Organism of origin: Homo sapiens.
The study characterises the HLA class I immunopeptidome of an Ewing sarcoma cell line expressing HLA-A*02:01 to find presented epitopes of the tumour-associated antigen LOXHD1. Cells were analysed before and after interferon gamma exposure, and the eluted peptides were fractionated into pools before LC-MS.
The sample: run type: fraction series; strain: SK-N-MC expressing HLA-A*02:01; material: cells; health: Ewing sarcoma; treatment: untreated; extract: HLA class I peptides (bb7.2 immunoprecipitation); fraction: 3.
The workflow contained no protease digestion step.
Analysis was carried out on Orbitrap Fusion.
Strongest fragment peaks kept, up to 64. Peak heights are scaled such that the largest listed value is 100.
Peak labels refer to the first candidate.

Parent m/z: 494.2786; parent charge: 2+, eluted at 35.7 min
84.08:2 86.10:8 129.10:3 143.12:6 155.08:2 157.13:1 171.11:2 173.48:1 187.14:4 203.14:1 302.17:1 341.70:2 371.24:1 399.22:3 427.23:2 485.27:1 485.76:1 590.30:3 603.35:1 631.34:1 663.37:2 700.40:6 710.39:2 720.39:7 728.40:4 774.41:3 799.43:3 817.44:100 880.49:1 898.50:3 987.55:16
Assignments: y2 +LA = 203.14 | y7 = 663.37 | y8 +G = 720.39 | y9 +P = 817.44 | b2 +GL = 171.11 | b10 = 898.50 | y9-H2O = 799.43 | b10-H2O = 880.49 | a2 = 143.12 | p-H2O^2 = 485.27 | p = 987.55 | internal-PG = 155.08 | internal-STL = 302.17 | internal-PGSGK = 427.23 | immonium K-NH3 = 84.08 | immonium L/I = 86.10
Hits: {"GLPGSGKSTLA": "99%"}
Modifications: none | Monoisotopic mass: 986.5397 Da | Share of listed intensity explained: 81% | Bonds covered: 5 of 10 | Source protein: 2',3'-cyclic-nucleotide 3'-phosphodiesterase (CNP, P09543) | Neutral mass: 986.543 Da | Order not shown by the fragments: G1-L2, S5-T9